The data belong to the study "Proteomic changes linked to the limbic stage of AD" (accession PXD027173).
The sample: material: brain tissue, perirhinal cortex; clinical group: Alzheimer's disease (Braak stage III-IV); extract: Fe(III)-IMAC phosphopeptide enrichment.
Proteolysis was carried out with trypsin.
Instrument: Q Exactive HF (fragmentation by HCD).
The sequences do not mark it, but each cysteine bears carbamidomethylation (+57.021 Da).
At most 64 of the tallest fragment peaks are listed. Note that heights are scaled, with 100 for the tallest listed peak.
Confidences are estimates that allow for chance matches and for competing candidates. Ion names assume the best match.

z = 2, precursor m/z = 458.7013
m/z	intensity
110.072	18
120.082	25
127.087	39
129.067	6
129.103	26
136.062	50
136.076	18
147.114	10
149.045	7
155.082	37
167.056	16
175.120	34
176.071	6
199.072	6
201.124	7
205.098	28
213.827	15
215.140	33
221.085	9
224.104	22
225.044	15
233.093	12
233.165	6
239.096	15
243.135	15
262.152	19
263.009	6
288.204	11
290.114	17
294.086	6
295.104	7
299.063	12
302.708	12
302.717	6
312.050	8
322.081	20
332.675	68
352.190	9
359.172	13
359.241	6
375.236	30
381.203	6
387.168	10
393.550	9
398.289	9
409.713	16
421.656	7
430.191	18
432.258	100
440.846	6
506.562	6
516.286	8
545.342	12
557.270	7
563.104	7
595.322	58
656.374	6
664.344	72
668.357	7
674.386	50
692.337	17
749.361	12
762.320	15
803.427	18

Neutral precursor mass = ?
From (m/z − 1.00728) × 2 we get 915.388 Da.

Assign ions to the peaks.
a2 = 127.087 | imm(Y) = 136.076 | b2 = 155.082 | y1 = 175.120 | int. LS = 201.124 | b3-H3PO4 = 224.104 | y2 = 262.152 | a3 = 294.086 | b3 = 322.081 | y6-H3PO4(2+) = 332.675 | y3 = 375.236 | y7-H3PO4(2+) = 381.203 | b4-H3PO4 = 387.168 | parent-H3PO4(2+) = 409.713 | y7(2+) = 430.191 | y4 = 432.258 | b6-H3PO4 = 557.270 | y5 = 595.322 | y6-H3PO4 = 664.344 | y6 = 762.320

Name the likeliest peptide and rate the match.
GPS[Phospho]YGLSR
Confidence: near certain